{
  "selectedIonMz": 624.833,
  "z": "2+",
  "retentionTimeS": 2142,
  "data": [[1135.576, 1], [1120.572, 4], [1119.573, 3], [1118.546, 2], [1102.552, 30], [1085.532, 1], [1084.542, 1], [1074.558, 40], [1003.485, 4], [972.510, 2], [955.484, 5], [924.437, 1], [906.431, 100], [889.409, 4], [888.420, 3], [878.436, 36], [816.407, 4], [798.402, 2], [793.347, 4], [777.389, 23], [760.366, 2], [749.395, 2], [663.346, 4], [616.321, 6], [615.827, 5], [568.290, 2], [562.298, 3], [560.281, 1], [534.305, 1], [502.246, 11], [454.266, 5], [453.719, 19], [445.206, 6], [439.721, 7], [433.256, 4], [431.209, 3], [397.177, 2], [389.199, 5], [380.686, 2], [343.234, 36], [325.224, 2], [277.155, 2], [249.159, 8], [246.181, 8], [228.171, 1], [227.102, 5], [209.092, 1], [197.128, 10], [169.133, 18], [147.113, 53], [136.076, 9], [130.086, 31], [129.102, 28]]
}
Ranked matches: {"LYRETNEPVK": "99%"}
PTMs: none
Protein's organism: Homo sapiens
Neutral mass: 1247.651 Da
Labelled peaks: y1-H2O+ (129.10), y1-NH3+ (130.09), Y immonium (136.08), y1+ (147.11), internal PV-CO (169.13), internal PV (197.13), internal EP-H2O (209.09), internal EP (227.10), y2-H2O+ (228.17), y2+ (246.18), a2+ (249.16), b2+ (277.16), y3-H2O+ (325.22), y3+ (343.23), b6-NH3++ (380.69), b6++ (389.20), b3+ (433.26), b7-NH3++ (445.21), b7++ (453.72), y4-H2O+ (454.27), b8++ (502.25), a4+ (534.31), b4+ (562.30), y9++ (568.29), p-H2O++ (615.83), p-NH3++ (616.32), b5+ (663.35), a6+ (749.40), b6-NH3+ (760.37), b6+ (777.39), y7-H2O+ (798.40), y7+ (816.41), a7+ (878.44), b7-H2O+ (888.42), b7-NH3+ (889.41), b7+ (906.43), y8-NH3+ (955.48), y8+ (972.51), b8+ (1003.49), a9+ (1074.56), b9-H2O+ (1084.54), b9-NH3+ (1085.53), b9+ (1102.55), y9-NH3+ (1118.55), y9+ (1135.58)

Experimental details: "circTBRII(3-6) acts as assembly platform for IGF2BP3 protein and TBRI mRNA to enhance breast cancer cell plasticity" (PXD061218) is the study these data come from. The biological source of the sample is Homo sapiens. Digested with trypsin. Recorded with HCD fragmentation (instrument: Orbitrap Exploris 480).